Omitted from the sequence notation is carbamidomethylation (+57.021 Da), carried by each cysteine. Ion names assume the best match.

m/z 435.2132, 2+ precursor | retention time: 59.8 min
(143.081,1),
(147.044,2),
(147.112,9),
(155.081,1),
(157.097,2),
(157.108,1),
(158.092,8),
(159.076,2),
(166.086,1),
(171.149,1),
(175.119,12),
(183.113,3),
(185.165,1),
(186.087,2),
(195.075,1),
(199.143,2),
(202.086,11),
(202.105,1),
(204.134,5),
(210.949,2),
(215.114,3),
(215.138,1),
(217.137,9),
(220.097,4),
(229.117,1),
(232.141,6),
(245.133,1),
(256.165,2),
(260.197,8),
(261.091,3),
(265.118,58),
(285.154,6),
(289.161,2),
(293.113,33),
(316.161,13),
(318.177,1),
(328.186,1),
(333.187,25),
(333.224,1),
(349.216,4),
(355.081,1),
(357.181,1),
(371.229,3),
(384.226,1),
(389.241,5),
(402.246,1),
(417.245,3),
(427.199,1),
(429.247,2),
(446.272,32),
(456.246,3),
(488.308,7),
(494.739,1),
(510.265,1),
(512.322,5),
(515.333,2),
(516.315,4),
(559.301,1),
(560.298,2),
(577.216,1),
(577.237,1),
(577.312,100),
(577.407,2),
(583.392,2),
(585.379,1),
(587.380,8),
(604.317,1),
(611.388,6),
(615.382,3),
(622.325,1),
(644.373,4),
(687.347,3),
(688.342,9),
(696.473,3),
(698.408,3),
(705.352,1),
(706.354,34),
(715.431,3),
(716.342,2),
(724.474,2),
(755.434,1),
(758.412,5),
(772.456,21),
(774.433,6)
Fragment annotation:
mz,ion
175.119,y1
232.141,y2
333.187,y3
446.272,y4
577.312,y5
289.161,y5^2
706.354,y6
293.113,b2
157.108,y1-H2O
158.092,y1-NH3
215.114,y2-NH3
316.161,y3-NH3
429.247,y4-NH3
559.301,y5-H2O
688.342,y6-H2O
265.118,a2
159.076,int(TG)
215.138,int(IT)
217.137,int(MI-CO)
245.133,int(MI)
261.091,int(EM)
Possible sequences:
#1 YEMITGR	confident, 99%
Molecular formula: C37H60N10O12S
Monoisotopic mass: 868.4113 Da
Intensity explained: 64%
Bond coverage: 6 of 6
Order taken from the database: none

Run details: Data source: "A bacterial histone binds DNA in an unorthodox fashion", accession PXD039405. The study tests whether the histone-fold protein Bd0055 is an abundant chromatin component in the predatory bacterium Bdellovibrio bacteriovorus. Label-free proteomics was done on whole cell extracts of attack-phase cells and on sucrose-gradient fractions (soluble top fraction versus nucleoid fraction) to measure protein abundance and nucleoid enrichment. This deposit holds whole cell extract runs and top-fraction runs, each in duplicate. Conditions of this sample: organism: Bdellovibrio bacteriovorus; material: cells; extract: whole cell extract; method: Q Exactive, HCD, 120 min gradient. The proteins had been digested by trypsin. Fragmentation was done with HCD.